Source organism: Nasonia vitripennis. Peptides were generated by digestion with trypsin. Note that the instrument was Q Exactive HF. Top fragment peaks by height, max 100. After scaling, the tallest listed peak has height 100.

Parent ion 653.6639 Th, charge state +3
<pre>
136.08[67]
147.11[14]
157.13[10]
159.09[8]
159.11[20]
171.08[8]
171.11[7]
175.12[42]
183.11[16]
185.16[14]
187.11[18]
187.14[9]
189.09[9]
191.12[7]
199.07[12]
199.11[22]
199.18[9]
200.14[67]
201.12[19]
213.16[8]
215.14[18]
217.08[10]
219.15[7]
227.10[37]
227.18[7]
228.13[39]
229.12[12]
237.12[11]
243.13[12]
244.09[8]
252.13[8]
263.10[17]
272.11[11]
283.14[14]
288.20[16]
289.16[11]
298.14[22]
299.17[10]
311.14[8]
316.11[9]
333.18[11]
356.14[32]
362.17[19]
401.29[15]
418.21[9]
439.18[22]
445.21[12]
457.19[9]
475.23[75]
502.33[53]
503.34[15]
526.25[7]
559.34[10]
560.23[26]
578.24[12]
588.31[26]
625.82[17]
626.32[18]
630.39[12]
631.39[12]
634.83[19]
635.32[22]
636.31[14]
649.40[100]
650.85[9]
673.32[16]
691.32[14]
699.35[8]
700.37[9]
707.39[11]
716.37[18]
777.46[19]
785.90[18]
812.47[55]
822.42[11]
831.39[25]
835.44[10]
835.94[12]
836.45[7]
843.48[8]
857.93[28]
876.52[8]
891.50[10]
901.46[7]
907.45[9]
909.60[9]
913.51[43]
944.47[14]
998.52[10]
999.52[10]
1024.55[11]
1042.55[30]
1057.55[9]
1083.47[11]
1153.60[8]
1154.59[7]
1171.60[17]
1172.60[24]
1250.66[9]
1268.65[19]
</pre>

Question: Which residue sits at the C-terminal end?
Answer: Arginine, i.e. R.

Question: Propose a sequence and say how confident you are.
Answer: ESVFDIPEETYFTILR
Est. probability: 0.99

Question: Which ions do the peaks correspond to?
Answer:
- 175.12: y1
- 288.20: y2
- 401.29: y3
- 502.33: y4
- 649.40: y5
- 812.47: y6
- 913.51: y7
- 1042.55: y8
- 1171.60: y9
- 1268.65: y10
- 634.83: y10²⁺
- 822.42: y13²⁺
- 217.08: b2
- 578.24: b5
- 691.32: b6
- 631.39: y5-H2O
- 1024.55: y8-H2O
- 625.82: y10-H2O²⁺
- 199.07: b2-H2O
- 298.14: b3-H2O
- 445.21: b4-H2O
- 560.23: b5-H2O
- 673.32: b6-H2O
- 189.09: a2
- 356.14: int(PEE)
- 362.17: int(VFD)
- 457.19: int(PEET)
- 136.08: imm(Y)
- 626.32: y10-H2O²⁺ M+1
- 1172.60: y9 M+1

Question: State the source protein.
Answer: Microtubule-associated protein futsch (A0A7M7HGD8), residues 1869 to 1884 (other genes whose proteins hold it: 1).

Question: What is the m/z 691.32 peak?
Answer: The ion at m/z 691.32 is b6, corresponding to the first 6 residues (ESVFDI), charge 1+.

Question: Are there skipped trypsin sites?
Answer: It has none.

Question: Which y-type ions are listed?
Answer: y1, y2, y3, y4, y5, y6, y7, y8, y9, y10 and y13.